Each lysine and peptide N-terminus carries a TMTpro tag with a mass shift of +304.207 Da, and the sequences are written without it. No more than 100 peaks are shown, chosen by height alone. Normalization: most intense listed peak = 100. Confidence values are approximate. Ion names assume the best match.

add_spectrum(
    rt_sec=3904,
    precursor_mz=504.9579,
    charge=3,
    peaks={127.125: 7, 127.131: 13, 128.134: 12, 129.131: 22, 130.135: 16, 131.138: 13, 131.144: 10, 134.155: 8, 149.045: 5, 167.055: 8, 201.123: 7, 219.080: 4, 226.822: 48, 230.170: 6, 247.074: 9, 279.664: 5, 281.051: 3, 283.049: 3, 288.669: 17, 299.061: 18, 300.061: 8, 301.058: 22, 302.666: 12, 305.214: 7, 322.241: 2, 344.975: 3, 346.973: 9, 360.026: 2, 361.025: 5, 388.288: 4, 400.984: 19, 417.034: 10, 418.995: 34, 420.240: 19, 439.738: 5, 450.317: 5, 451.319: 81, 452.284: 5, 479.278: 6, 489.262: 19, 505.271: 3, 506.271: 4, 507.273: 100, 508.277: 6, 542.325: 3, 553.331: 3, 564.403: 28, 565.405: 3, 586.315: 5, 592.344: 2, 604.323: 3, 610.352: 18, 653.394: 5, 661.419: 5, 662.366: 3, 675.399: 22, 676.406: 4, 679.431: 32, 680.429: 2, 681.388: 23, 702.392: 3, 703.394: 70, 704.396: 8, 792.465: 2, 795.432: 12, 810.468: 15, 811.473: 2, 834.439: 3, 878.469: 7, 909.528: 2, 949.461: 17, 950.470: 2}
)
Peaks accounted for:
127.125  reporter ion
127.131  reporter ion
128.134  reporter ion
129.131  reporter ion
130.135  reporter ion
131.138  reporter ion
131.144  reporter ion
134.155  reporter ion
219.080  MD-CO internal
247.074  MD internal
305.214  tag ion
420.240  b_1
451.319  y_1
479.278  a_2
489.262  b_2-H2O
507.273  b_2
508.277  b_2 M+1
564.403  y_2
565.405  y_2 M+1
586.315  b_3-H2O
604.323  b_3
661.419  y_3-H2O
675.399  a_4
676.406  a_4 M+1
679.431  y_3
680.429  y_3 M+1
703.394  b_4
704.396  b_4 M+1
792.465  y_4-H2O
810.468  y_4
811.473  y_4 M+1
834.439  b_5
949.461  b_6
950.470  b_6 M+1
Best hit: DSPVMDLK (prob. 99%)
Modifications: only the fixed ones
Formula: C54[13C]14H115N11[15N]4O20S
Calculated mass: 1511.8515 Da
Explained intensity: 62%
Source protein: 2-oxoglutarate-dependent ethylene/succinate-forming enzyme (Bd0452, Q6MQL3)
Position in protein: 105-112
Species: Bdellovibrio bacteriovorus
Precursor neutral mass: 1511.852 Da
Residues the ladder does not order: none

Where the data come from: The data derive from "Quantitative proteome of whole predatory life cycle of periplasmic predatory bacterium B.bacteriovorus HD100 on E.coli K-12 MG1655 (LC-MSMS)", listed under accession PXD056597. This sample is of Bdellovibrio bacteriovorus HD100 origin. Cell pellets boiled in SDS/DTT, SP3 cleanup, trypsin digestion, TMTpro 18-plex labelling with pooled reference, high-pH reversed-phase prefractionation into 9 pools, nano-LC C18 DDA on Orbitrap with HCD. Sample details: strain: HD100 and K-12 MG1655; material: cell pellet; genotype: wild type; medium: Ca/HEPES buffer. The protease here was trypsin. What were the spectra measured on? Orbitrap Fusion Lumos.